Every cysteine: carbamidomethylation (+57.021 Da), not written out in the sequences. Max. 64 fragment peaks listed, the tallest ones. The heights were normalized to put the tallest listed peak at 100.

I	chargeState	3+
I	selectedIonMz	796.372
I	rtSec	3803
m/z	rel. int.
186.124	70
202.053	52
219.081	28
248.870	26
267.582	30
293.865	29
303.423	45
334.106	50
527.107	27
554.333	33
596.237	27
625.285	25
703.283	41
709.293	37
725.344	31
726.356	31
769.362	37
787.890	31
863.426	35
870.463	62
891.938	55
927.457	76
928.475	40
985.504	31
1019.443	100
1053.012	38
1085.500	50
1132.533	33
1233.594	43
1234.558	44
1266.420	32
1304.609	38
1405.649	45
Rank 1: AM(ox)DAEAGVM(ox)ISASHNPVQDNGIK [0.90]
Elemental formula: C97H159N29O37S2
Theoretical neutral mass: 2386.0893 Da
Bond coverage: 6 of 22
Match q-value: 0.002
Source protein: Phosphoglucosamine mutase (glmM, A0ABN3ZIP0)
Position in protein: 88-110
Species: Bacillus atrophaeus
Measured neutral mass: 2386.094 Da
Order taken from the database: A1-M2, A4-E5, V8-N15, P16-K23
Annotated peaks:
y8 870.463
y16++ 863.426
y17++ 891.938
y18++ 927.457
b2 219.081
b3 334.106
Probably co-isolated: GKTATIYMTFENSK, charge 2, m/z 795.90; its peaks: b2 186.124, y6 725.344, y8 1019.443, y9 1132.533, y11 1304.609

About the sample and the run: The origin of the sample is Bacillus atrophaeus ATCC 9372. Conditions of this sample: strain: ATCC 9372; material: spores; extract: SDS-PAGE single band, trypsin digest. Protease: trypsin. Instrument: Q Exactive HF.